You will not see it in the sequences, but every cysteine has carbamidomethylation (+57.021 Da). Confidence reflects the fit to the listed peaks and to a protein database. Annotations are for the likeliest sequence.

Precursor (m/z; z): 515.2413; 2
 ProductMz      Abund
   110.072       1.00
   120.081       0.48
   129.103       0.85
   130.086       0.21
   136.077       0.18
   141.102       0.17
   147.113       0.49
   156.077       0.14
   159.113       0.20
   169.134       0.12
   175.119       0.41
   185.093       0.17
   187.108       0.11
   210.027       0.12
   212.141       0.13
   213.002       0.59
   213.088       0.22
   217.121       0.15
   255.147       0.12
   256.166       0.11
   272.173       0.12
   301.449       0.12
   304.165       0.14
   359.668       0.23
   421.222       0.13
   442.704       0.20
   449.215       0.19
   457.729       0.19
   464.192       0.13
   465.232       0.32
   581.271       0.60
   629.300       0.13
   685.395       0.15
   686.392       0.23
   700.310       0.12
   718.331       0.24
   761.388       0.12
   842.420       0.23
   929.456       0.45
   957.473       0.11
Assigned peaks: 110.07 is immonium H, 185.09 is a2, 213.09 is b2, 255.15 is y2, 359.67 is y6(2+), 421.22 is a4, 449.22 is b4, 457.73 is y8(2+), 464.19 is int. HPND, 581.27 is y5, 718.33 is y6
Top hit: DPVHPNDHV 99%
PTMs: none | Monoisotopic mass: 1028.4676 Da | Mass error: +0.5 ppm | Explained intensity: 32% | Bonds covered: 5 of 8 | Protein: Fumarate hydratase, mitochondrial (fh, Q7SX99) | Position in protein: 172-180 | Precursor neutral mass: 1028.468 Da | Cleavage: one end was not made by the enzyme

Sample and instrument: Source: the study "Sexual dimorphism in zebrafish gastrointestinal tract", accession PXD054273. The specimen is from Danio rerio. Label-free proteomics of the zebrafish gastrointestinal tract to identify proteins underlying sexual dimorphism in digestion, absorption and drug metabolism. GI tract homogenized in 1% SDS with sonication; proteins run ~2 cm into 12% SDS-PAGE, in-gel reduction, alkylation and trypsin digestion; peptides extracted with formic acid/acetonitrile; label-free LC-MS/MS on Q Exactive HF. Recorded for this sample: material: gastrointestinal tract. The digestion used trypsin. Data were collected with HCD fragmentation on Q Exactive HF.